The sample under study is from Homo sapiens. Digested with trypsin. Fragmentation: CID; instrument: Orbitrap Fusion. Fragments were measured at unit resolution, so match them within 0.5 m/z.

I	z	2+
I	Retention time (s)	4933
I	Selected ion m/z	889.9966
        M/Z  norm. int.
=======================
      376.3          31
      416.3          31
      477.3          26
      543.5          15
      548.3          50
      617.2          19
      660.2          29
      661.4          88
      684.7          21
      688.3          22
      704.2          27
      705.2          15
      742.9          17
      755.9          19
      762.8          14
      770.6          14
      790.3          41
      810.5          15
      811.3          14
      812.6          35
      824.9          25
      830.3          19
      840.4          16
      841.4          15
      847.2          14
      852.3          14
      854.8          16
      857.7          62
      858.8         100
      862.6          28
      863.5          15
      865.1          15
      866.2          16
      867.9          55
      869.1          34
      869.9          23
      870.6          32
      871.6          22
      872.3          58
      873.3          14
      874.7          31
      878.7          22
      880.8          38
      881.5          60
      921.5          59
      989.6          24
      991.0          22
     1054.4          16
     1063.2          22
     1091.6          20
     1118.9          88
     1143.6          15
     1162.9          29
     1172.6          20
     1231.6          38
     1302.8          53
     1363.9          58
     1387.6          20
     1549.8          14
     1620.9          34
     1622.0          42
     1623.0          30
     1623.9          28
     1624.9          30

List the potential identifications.
(tmt)-WSNAK(ac)MEIATK(tmt) - 99%

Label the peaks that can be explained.
y1 at 376.3, b1 at 416.3, y2 at 477.3, y3 at 548.3, b3 at 617.2, y4 at 661.4, b4 at 688.3, y5 at 790.3, b5-H2O at 840.4, p-H2O++ at 880.8, y6 at 921.5, b6 at 989.6, y7 at 1091.6, y8 at 1162.9, b8 at 1231.6, b9 at 1302.8, y10 at 1363.9

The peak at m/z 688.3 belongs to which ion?
Identity of m/z 688.3: b4 - the first 4 residues (WSNA), charge 1+.

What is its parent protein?
Inorganic pyrophosphatase (PPA1, Q15181), residues 53 to 63.